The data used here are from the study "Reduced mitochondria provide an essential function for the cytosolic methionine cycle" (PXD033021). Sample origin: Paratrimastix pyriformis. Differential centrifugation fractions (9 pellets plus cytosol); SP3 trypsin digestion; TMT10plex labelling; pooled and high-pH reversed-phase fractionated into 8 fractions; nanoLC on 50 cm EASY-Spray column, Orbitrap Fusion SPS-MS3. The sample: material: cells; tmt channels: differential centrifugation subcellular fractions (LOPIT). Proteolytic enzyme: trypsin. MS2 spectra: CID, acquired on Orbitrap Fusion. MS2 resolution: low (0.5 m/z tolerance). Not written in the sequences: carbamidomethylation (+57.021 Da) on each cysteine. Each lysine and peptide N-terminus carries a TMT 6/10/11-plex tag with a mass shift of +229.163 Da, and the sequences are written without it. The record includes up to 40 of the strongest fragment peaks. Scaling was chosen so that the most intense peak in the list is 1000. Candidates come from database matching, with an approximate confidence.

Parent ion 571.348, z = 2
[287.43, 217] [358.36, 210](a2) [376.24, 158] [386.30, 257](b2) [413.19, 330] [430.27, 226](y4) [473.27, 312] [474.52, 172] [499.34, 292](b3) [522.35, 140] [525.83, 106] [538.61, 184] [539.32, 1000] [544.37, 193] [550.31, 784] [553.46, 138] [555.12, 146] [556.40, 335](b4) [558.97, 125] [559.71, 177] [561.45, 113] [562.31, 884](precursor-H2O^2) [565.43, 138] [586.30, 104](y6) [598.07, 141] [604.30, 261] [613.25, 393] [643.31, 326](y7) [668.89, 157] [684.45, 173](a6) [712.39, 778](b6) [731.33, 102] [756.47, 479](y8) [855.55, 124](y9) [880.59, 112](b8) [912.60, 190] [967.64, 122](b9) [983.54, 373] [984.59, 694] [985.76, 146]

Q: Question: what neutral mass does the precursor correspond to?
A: Taking the proton mass 1.00728 off the m/z and then multiplying by 2 gives 1140.681 Da.

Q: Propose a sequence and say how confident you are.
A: GVLGGVPASR (0.99)